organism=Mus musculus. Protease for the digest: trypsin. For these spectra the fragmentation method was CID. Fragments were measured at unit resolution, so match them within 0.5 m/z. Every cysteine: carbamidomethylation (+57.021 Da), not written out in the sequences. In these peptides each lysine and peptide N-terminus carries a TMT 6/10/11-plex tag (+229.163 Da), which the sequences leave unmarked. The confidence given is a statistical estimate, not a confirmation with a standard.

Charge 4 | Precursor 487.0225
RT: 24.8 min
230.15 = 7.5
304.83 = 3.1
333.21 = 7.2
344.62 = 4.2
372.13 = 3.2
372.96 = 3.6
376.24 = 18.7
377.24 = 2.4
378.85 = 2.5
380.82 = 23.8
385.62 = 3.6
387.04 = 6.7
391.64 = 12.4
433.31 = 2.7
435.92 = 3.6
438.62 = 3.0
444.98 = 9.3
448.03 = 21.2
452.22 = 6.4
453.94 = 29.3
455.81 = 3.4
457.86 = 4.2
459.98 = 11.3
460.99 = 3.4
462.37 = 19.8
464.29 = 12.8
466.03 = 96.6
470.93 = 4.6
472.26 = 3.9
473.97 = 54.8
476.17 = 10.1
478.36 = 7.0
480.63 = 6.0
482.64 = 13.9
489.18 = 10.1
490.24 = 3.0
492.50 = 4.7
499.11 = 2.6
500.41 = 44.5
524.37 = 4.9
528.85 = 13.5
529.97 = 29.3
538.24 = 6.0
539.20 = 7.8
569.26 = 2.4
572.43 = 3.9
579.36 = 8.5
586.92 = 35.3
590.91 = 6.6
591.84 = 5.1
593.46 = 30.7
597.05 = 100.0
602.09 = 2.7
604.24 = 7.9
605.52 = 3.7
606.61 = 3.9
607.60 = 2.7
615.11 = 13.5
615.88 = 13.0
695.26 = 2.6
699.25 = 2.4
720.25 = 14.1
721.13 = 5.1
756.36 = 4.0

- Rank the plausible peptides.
  - RLGCGPEGERDIK, 99%

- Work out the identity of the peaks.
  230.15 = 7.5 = ?
304.83 = 3.1 = ?
333.21 = 7.2 = ?
344.62 = 4.2 = ?
372.13 = 3.2 = ?
372.96 = 3.6 = ?
376.24 = 18.7 = y1
377.24 = 2.4 = y1 iso1
378.85 = 2.5 = ?
380.82 = 23.8 = y4²⁺
385.62 = 3.6 = ?
387.04 = 6.7 = ?
391.64 = 12.4 = y8³⁺
433.31 = 2.7 = ?
435.92 = 3.6 = ?
438.62 = 3.0 = ?
444.98 = 9.3 = ?
448.03 = 21.2 = b10³⁺
452.22 = 6.4 = ?
453.94 = 29.3 = ?
455.81 = 3.4 = ?
457.86 = 4.2 = ?
459.98 = 11.3 = ?
460.99 = 3.4 = ?
462.37 = 19.8 = ?
464.29 = 12.8 = ?
466.03 = 96.6 = ?
470.93 = 4.6 = ?
472.26 = 3.9 = ?
473.97 = 54.8 = y6²⁺
476.17 = 10.1 = ?
478.36 = 7.0 = ?
480.63 = 6.0 = ?
482.64 = 13.9 = precursor-H2O⁴⁺
489.18 = 10.1 = y2
490.24 = 3.0 = y2 iso1
492.50 = 4.7 = ?
499.11 = 2.6 = b2
500.41 = 44.5 = b7²⁺
524.37 = 4.9 = ?
528.85 = 13.5 = b8²⁺
529.97 = 29.3 = ?
538.24 = 6.0 = ?
539.20 = 7.8 = ?
569.26 = 2.4 = ?
572.43 = 3.9 = ?
579.36 = 8.5 = ?
586.92 = 35.3 = y8²⁺
590.91 = 6.6 = ?
591.84 = 5.1 = ?
593.46 = 30.7 = b9²⁺
597.05 = 100.0 = ?
602.09 = 2.7 = ?
604.24 = 7.9 = y3
605.52 = 3.7 = ?
606.61 = 3.9 = ?
607.60 = 2.7 = ?
615.11 = 13.5 = y9²⁺
615.88 = 13.0 = ?
695.26 = 2.6 = ?
699.25 = 2.4 = ?
720.25 = 14.1 = ?
721.13 = 5.1 = ?
756.36 = 4.0 = ?

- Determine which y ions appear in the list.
  y1, y2, y3, y4, y6, y8 and y9.

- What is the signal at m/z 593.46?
  Ion b9²⁺ is the peak at m/z 593.46: the first 9 residues (RLGCGPEGE), charge 2+.

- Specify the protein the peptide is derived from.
  Protein kinase C beta type (Prkcb, P68404), residues 583 to 595.

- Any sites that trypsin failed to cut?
  2 in total, after R1 and R10.